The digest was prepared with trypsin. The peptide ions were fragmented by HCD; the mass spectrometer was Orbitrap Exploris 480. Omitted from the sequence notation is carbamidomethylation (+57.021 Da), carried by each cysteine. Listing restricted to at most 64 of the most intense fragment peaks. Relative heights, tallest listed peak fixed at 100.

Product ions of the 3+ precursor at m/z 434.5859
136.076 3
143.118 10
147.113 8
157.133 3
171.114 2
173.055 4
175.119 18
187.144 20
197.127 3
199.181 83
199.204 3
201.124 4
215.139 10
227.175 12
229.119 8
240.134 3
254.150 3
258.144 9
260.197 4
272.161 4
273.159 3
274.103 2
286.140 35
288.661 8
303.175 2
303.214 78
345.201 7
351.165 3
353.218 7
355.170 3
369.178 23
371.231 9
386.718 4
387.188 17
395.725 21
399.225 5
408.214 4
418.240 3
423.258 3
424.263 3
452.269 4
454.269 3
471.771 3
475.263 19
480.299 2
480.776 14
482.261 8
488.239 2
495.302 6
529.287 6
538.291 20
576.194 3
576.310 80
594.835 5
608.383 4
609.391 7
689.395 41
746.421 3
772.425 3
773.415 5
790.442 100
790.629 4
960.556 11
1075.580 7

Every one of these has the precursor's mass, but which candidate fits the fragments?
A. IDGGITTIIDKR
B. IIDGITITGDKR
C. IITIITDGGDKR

B
b and y ions matched in the spectrum: 7 for A, 18 for B and 8 for C.

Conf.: 99%
Peaks accounted for:
143.118  int(GI-CO)
171.114  int(GI)
173.055  int(DG)
175.119  y1
187.144  int(IT-CO)
197.127  int(IT-H2O)
199.181  a2
201.124  int(ID-CO)
215.139  int(IT)
227.175  b2
229.119  int(ID)
254.150  int(GIT-H2O)
272.161  int(GIT)
274.103  int(TGD)
286.140  int(IDG)
288.661  y5 2+
303.214  y2
345.201  y6 2+
371.231  a4
386.718  y7-H2O 2+
387.188  int(DGIT)
395.725  y7 2+
399.225  b4
418.240  y3
452.269  y8 2+
471.771  y9-H2O 2+
475.263  y4
480.776  y9 2+
529.287  y10-H2O 2+
538.291  y10 2+
576.310  y5
594.835  y11 2+
689.395  y6
772.425  y7-H2O
773.415  y7-NH3
790.442  y7
960.556  y9
1075.580  y10